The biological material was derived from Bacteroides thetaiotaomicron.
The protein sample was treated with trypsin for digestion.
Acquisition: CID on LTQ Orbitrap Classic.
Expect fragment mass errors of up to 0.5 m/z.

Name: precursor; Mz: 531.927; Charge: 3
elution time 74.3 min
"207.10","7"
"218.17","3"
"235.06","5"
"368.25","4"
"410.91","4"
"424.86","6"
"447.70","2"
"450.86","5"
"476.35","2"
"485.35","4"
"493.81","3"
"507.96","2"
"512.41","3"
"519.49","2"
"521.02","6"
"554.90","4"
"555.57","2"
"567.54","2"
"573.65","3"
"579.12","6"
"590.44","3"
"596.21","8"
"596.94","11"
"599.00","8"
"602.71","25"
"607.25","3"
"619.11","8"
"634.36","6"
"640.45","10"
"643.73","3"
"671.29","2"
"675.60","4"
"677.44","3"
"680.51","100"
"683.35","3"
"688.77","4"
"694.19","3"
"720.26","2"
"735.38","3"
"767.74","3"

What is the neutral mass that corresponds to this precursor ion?
The m/z less the proton mass (1.00728), all multiplied by 3, is 1592.759 Da.

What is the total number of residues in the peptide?
Residues: 13.

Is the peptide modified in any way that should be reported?
No, none to report.

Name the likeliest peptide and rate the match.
{"SFYNLEHLWADAK": 0.99}

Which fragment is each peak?
207.10 is a2 | 218.17 is y2 | 235.06 is b2 | 485.35 is y8 2+ | 599.00 is y10 2+ | 607.25 is b5-H2O | 680.51 is y11 2+

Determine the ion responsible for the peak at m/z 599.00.
m/z 599.00 is y10 2+: the last 10 residues (NLEHLWADAK), charge 2+.

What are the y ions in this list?
y2, y8, y10 and y11.

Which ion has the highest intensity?
m/z 680.51 is y11 2+: the last 11 residues (YNLEHLWADAK), charge 2+.

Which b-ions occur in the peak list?
b2.